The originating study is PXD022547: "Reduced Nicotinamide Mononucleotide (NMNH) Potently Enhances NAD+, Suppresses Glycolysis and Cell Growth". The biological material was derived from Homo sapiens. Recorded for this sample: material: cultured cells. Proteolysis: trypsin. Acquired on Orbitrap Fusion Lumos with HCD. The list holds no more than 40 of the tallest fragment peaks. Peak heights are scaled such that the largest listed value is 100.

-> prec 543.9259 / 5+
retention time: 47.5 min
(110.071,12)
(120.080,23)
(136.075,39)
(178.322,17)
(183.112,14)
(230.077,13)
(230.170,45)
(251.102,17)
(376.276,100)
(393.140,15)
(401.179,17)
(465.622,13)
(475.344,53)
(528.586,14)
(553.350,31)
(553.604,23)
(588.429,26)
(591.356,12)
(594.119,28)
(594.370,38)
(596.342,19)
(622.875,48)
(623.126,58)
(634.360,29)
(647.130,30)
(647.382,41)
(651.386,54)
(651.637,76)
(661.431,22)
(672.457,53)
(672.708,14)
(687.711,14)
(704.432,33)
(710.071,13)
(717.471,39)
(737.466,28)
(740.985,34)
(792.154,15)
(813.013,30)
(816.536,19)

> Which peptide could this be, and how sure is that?
1. INDYVEK[TMT6plex]GSHGK[TMT6plex]IVELVK[TMT6plex] (0.99)

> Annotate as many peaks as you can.
110.071 immonium H
136.075 immonium Y
230.077 internal ND
230.170 whole tag
376.276 y1
393.140 internal NDY
475.344 y2
588.429 y3
661.431 y12^3
672.457 y8^2
710.071 b15^3
717.471 y4
737.466 y14^3
740.985 y9^2
813.013 y11^2
816.536 y5